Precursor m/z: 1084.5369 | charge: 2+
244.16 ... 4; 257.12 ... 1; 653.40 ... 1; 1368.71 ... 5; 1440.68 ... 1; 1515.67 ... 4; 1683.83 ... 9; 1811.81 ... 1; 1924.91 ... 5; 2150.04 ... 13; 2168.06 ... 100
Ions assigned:
- 244.16: y2
- 653.40: y6
- 1368.71: y13
- 1683.83: y16
- 1515.67: b14
- 1811.81: b17
- 1924.91: b18
- 2168.06: precursor
Assignment: EVQQPSMPVEEPAAPAQLPK with a sodium ion in place of a proton (+21.982 Da); the site is not settled (weak)
Precursor neutral mass: 2167.059 Da

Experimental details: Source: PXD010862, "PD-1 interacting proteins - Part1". Sampled organism(s): Mus musculus. Experimental condition: material: CD4+ effector T cells; extract: Strep-Tactin affinity purification of PD-1 complexes. Proteolysis was carried out with trypsin. MS/MS acquired on Orbitrap Fusion Lumos. These are deconvoluted peaks, so an ion of higher charge, the precursor included, can appear at its 1+ m/z.